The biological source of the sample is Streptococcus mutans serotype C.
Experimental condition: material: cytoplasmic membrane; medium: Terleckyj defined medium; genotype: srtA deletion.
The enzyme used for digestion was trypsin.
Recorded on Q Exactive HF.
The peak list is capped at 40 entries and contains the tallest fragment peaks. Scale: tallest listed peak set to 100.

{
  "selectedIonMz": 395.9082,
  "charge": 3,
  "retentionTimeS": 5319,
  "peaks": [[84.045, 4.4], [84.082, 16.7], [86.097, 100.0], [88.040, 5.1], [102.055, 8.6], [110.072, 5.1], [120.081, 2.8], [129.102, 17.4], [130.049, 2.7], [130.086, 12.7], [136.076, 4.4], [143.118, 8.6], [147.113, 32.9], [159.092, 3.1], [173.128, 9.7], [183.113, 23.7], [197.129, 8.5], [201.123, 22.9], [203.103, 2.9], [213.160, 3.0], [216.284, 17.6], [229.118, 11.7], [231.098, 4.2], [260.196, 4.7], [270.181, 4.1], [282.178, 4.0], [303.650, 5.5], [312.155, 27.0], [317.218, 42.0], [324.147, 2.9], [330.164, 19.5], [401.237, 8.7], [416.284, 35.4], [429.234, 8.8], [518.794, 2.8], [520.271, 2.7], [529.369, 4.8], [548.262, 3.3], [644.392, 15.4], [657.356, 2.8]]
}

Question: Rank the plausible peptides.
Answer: VTEVLDLVGLK
Estimated probability: 99%

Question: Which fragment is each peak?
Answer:
84.045	imm E-H2O
84.082	imm K-NH3
86.097	imm L/I
88.040	imm D
102.055	imm E
129.102	y_1-H2O
130.086	y_1-NH3
147.113	y_1
173.128	a_2
183.113	b_2-H2O
201.123	b_2
203.103	TE-CO internal
213.160	VL internal
229.118	EV internal
231.098	TE internal
260.196	y_2
270.181	LVG internal
312.155	b_3-H2O
317.218	y_3
330.164	b_3
401.237	a_4
416.284	y_4
429.234	b_4
529.369	y_5
644.392	y_6

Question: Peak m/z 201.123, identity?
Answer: m/z 201.123 = b_2; the first 2 residues (VT), charge 1+.